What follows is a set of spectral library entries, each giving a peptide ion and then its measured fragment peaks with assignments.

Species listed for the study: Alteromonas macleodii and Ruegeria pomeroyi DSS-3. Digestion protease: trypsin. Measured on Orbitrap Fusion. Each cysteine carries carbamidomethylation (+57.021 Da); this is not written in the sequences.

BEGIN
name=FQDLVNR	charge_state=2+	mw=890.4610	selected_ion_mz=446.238
155.08   140, 157.13   35, 158.09   81 = y1-NH3, 159.09   40, 165.10   493
169.10   27, 169.13   36, 172.11   24, 173.09   32, 175.12   378 = y1
185.13   25, 185.16   55, 186.09   51, 187.07   24, 187.14   59
193.10   103, 195.09   77, 197.13   41, 201.12   130, 203.05   28
212.10   33, 213.16   39, 214.12   27, 215.14   53, 218.15   87
221.09   58, 226.08   30, 227.07   26, 229.12   101, 231.04   44
232.14   34, 242.08   106, 243.13   36, 244.09   58, 249.16   595
255.11   55, 256.13   36, 259.11   131 = b2-NH3, 266.13   58, 270.11   31
272.14   180 = y2-NH3, 274.19   31, 276.13   136 = b2, 277.16   51, 284.12   437
288.20   59, 289.16   158 = y2, 294.16   54, 300.16   72, 302.08   29
307.68   239, 328.19   23 = int. DLV, 331.24   90, 340.15   27, 351.21   25
354.18   30, 355.16   37, 360.20   29, 363.70   136 = y6-H2O^2, 369.21   114
371.20   58 = y3-NH3, 374.13   32 = b3-NH3, 375.20   26, 377.19   27, 379.20   35
388.23   208 = y3, 391.16   81 = b3, 397.21   247, 432.26   25, 440.25   95
444.29   56, 448.23   45, 450.23   49, 459.27   74, 462.23   34
468.25   147, 475.29   73, 476.28   26, 484.29   26 = y4-NH3, 486.26   56
501.31   463 = y4, 517.30   153, 561.30   29, 572.35   94, 573.35   54
583.84   59, 596.34   49, 599.31   72 = y5-NH3, 614.35   679, 616.34   999 = y5
659.41   24, 660.37   54, 661.38   42, 671.42   47, 726.38   24 = y6-H2O
727.37   340 = y6-NH3, 744.40   192 = y6, 759.44   37, 777.40   67, 778.39   30
END
Estimated confidence: high

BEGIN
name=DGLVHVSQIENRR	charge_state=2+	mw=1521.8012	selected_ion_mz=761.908
152.06   143, 157.11   31 = y1-H2O, 158.09   35 = y1-NH3, 159.09   30, 173.09   28
175.12   417 = y1, 192.08   61, 197.13   57, 209.14   105 = int. VH-CO, 215.14   153
225.12   38, 227.10   26, 232.08   39, 237.14   120 = int. VH, 243.13   29
244.13   80, 246.16   26, 258.15   59 = a3, 276.06   181, 286.14   219 = b3
297.16   31 = int. VSQ-H2O, 315.17   116 = int. VSQ, 333.19   120, 336.20   28 = int. VHV, 347.10   159
357.21   30, 363.16   28, 385.15   66, 409.17   56, 413.17   36
418.14   34, 428.24   97, 445.26   112 = y3, 446.27   39, 476.15   28
477.24   36, 494.27   82 = a5, 500.18   110, 522.27   263 = b5, 527.25   31
539.80   27, 557.28   24 = y4-NH3, 561.29   133 = y9-NH3^2, 569.81   175 = y9^2, 571.22   48
593.34   45 = a6, 610.83   34 = y10-NH3^2, 614.32   29, 619.34   65 = y10^2, 621.33   126 = b6
683.37   28, 683.86   34, 685.40   39, 687.39   32 = y5, 695.39   27 = y12-H2O^2
695.88   129 = y12-NH3^2, 704.39   999 = y12^2, 708.36   30 = b7, 718.34   44, 728.36   52
728.83   35, 731.90   33, 732.39   44, 733.87   45, 735.38   438
744.88   57, 746.38   47, 752.90   135 = precursor-H2O^2, 753.40   392 = precursor-NH3^2, 782.90   41
783.40   51, 806.42   66, 823.48   40, 836.43   33 = b8, 842.45   58
845.44   42, 851.47   92, 851.93   61, 860.45   37, 863.44   444
885.45   216 = y7-NH3, 897.39   30, 902.48   102 = y7, 934.47   279, 941.52   25
949.51   35 = b9, 964.50   32, 982.49   33, 984.52   132 = y8-NH3, 1001.54   63 = y8
1002.56   31, 1005.51   118, 1077.57   77, 1078.55   98 = b10, 1120.53   117
1121.57   163 = y9-NH3, 1138.60   59 = y9, 1280.59   68, 1348.69   71 = b12, 1366.72   63
END
Estimated confidence: high